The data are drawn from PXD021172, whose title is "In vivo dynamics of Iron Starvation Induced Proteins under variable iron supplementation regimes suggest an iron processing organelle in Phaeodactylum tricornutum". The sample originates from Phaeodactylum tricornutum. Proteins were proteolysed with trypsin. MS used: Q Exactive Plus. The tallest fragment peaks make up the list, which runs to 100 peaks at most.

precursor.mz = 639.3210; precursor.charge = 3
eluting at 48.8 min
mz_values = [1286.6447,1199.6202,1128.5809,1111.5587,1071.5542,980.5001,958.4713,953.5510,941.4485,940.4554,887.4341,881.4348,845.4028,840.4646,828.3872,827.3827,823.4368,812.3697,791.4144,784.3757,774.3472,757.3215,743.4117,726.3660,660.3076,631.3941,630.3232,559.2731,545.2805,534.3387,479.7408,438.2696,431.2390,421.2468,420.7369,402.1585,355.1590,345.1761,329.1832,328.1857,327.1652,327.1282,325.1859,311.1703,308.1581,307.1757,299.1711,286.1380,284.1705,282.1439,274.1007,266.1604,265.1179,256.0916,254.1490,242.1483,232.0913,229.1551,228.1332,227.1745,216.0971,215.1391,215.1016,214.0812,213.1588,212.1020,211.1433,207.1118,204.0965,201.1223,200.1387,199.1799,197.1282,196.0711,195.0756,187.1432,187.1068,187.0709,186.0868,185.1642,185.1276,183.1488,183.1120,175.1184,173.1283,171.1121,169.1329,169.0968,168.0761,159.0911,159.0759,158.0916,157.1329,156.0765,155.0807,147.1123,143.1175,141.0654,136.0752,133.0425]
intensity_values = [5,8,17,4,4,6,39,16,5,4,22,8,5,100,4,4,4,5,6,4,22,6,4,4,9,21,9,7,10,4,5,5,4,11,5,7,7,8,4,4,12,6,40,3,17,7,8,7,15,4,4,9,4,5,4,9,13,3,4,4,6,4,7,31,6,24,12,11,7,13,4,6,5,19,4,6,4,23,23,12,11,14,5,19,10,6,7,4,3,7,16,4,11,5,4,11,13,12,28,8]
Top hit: (cam)-SSIVDASAGIALNDNFHK [75%]
Observed mass: 1914.941 Da
Fragment ions: 147.1123 (y1), 284.1705 (y2), 431.2390 (y3), 545.2805 (y4), 660.3076 (y5), 774.3472 (y6), 887.4341 (y7), 479.7408 (y8++), 1071.5542 (y9), 1128.5809 (y10), 1199.6202 (y11), 1286.6447 (y12), 232.0913 (b2), 345.1761 (b3), 559.2731 (b5), 845.4028 (b9), 958.4713 (b10), 266.1604 (y2-H2O), 757.3215 (y6-NH3), 941.4485 (y8-NH3), 1111.5587 (y10-NH3), 214.0812 (b2-H2O), 327.1652 (b3-H2O), 827.3827 (b9-H2O), 204.0965 (a2), 216.0971 (int(SAG)), 242.1483 (int(AGI)), 256.0916 (int(DAS-H2O)), 274.1007 (int(DAS)), 286.1380 (int(VDA)), 299.1711 (int(ALN)), 328.1857 (int(IVD)), 329.1832 (int(SAGI)), 828.3872 (b9-H2O 13C)